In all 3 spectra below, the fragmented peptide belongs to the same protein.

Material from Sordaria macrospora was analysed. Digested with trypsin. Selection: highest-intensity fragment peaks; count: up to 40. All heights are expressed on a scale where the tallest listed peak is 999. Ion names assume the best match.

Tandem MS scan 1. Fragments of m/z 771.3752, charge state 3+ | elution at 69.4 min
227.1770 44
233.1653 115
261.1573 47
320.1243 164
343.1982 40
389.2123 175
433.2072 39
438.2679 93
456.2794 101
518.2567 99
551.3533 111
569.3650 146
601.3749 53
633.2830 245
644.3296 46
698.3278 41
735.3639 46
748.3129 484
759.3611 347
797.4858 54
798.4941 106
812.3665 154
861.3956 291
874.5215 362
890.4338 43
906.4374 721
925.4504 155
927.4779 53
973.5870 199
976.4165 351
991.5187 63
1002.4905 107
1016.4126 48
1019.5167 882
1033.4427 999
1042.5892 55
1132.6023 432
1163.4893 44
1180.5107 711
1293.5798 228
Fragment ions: 389.2123 [y3 +NQK] | 518.2567 [y4 +E] | 633.2830 [y5 +D] | 748.3129 [y6 +D] | 861.3956 [y7 +I] | 976.4165 [y8 +D] | 1033.4427 [y9 +G] | 1180.5107 [y10 +F] | 1293.5798 [y11 +L] | 644.3296 [b6] | 759.3611 [b7 +D] | 906.4374 [b8 +F] | 1019.5167 [b9 +I] | 1132.6023 [b10 +L] | 1016.4126 [y9-NH3] | 1163.4893 [y10-NH3] | 1002.4905 [b9-NH3] | 991.5187 [a9] | 227.1770 [int IL] | 233.1653 [int FI-CO] | 261.1573 [int FI] | 320.1243 [int FGD] | 433.2072 [int LFGD]
Best hit: KNNTSVDFILFGDIDDENQK (confident, 99%)

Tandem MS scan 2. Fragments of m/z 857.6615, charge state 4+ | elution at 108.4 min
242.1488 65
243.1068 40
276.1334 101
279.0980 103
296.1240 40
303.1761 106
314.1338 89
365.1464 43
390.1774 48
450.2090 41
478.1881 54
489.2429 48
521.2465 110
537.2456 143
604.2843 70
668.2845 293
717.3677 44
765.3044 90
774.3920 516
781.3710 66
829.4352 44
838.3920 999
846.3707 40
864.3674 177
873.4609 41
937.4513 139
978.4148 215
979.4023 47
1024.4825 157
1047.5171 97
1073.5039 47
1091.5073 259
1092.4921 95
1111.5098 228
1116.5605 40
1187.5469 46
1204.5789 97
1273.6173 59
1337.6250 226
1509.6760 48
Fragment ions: 303.1761 [y3 +AGR] | 450.2090 [y4 +M(+15.99)] | 537.2456 [y5 +S] | 668.2845 [y6 +M] | 781.3710 [y7 +L] | 838.3920 [y8 +G] | 937.4513 [y9 +V] | 1024.4825 [y10 +S] | 1111.5098 [y11 +S] | 1337.6250 [y13 +PE] | 279.0980 [b2 +YD] | 478.1881 [b4 +AQ] | 765.3044 [b7 +TDA] | 864.3674 [b8 +V] | 978.4148 [b9 +N] | 1091.5073 [b10 +I] | 1204.5789 [b11 +I] | 604.2843 [y6-CH4SO] | 717.3677 [y7-CH4SO] | 774.3920 [y8-CH4SO] | 873.4609 [y9-CH4SO] | 1047.5171 [y11-CH4SO] | 1273.6173 [y24-H2O++] | 846.3707 [b8-H2O] | 1073.5039 [b10-H2O] | 1187.5469 [b11-NH3] | 243.1068 [int QN] | 276.1334 [int FQ] | 296.1240 [int PES-H2O] | 314.1338 [int PES] | 390.1774 [int FQN] | 489.2429 [int FQNV]
Best hit: YDAQTDAVNIIFQNVVQGNPESSVGLMSM(+15.99)AGR (probable, 95%)

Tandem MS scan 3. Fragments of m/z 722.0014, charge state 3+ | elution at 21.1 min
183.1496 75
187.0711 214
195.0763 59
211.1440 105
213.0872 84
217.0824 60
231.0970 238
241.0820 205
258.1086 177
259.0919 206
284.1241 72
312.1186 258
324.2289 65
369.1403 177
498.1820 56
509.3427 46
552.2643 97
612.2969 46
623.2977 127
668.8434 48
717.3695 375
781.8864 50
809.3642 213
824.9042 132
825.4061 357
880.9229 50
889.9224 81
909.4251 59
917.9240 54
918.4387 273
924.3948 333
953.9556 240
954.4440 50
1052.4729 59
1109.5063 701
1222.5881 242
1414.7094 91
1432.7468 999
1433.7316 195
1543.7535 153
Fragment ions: 552.2643 [y6] | 623.2977 [y7 +A] | 809.3642 [y9 +GE] | 924.3948 [y10 +D] | 1052.4729 [y11 +K] | 1109.5063 [y12 +G] | 1222.5881 [y13 +L] | 824.9042 [y17++] | 917.9240 [y19++ +GE] | 259.0919 [b2 +EE] | 1414.7094 [y15-H2O] | 1543.7535 [y16-H2O] | 880.9229 [y18-NH3++] | 909.4251 [y19-NH3++] | 241.0820 [b2-H2O] | 312.1186 [b3-H2O] | 369.1403 [b4-H2O] | 498.1820 [b5-H2O] | 612.2969 [b12-NH3++] | 231.0970 [a2] | 183.1496 [int PL-CO] | 187.0711 [int GE] | 211.1440 [int PL] | 217.0824 [int ES] | 258.1086 [int EAG] | 324.2289 [int PLL] | 509.3427 [int PLLGK]
Best hit: EEAGESEPLLGKDGEASSSGSK (confident, 99%)

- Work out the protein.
  VWFA domain-containing protein (SMACR_00467, A0A8S9A381).

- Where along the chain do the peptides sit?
  YDAQTDAVNIIFQNVVQGNPESSVGLMSMAGR (26-57), KNNTSVDFILFGDIDDENQK (136-155), EEAGESEPLLGKDGEASSSGSK (264-285).

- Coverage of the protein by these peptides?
  24% of the sequence (74 out of 303 residues).